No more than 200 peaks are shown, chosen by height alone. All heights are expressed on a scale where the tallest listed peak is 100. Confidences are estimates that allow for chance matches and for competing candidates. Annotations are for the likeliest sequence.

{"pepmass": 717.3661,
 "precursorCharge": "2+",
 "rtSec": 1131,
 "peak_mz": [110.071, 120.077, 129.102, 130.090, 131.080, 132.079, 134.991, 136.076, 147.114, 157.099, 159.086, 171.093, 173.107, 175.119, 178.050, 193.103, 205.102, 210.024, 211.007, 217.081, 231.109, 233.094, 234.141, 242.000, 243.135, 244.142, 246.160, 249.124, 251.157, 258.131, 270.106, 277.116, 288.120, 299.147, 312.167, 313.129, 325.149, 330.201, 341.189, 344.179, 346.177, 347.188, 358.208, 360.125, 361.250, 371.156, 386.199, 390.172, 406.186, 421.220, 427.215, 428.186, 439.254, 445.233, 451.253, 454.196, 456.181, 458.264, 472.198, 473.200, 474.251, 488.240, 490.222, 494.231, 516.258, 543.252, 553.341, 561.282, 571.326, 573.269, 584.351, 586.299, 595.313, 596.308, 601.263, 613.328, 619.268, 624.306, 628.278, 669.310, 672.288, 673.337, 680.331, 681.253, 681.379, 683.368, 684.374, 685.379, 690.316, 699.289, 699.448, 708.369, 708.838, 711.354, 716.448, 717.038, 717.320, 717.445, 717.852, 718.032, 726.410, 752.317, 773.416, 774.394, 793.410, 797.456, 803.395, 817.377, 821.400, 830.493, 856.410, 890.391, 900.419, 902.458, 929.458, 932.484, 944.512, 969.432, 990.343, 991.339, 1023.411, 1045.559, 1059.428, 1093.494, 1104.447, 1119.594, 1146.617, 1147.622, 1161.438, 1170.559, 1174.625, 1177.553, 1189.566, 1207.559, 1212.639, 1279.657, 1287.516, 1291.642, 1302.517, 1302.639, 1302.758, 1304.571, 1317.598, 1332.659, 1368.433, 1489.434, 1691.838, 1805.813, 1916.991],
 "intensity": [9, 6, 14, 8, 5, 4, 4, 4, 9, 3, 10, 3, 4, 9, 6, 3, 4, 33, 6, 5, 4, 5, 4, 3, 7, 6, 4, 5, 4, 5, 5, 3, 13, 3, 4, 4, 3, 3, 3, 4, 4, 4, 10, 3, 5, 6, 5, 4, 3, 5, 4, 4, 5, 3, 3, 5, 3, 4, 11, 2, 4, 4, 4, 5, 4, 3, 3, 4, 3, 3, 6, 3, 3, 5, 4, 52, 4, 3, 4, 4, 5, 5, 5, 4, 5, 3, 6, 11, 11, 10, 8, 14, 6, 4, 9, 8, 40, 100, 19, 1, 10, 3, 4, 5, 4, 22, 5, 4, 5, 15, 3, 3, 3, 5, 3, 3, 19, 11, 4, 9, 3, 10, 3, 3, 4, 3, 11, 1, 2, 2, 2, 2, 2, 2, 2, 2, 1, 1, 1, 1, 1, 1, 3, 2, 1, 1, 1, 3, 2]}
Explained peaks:
  613.328 y6
  797.456 y8
  944.512 y9
  708.369 parent-H2O²⁺
  129.102 y1-H2O
  288.120 b3
  690.316 b7-H2O
  1146.617 y11
  472.198 b5-H2O
  726.410 y7
  1045.559 y10
  358.208 y3
  147.114 y1
  371.156 b4-H2O
  708.838 parent-NH3²⁺
  270.106 b3-H2O
  596.308 y6-NH3
  803.395 b8-H2O
  821.400 b8
  131.080 a2
  490.222 b5
  619.268 b6-H2O
  793.410 a8
  595.313 y6-H2O
  445.233 y4
  1332.659 y13
  473.200 b5-H2O iso1
  1147.622 y11 iso1
Likeliest peptide: TGETTFAIPASPNK (99%)
Modifications: none | Molecular formula: C63H100N16O22 | Calculated mass: 1432.7198 Da | Mass error: -1.5 ppm | Intensity explained: 28% | Neutral mass: 1432.718 Da | Residues the ladder does not order: G2-E3, P9-A10, P12-N13

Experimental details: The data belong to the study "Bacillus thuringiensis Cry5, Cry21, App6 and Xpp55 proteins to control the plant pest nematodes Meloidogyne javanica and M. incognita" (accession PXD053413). Taxonomy: Bacillus thuringiensis. The peptides result from digestion with trypsin. Acquisition instrument: TripleTOF 6600.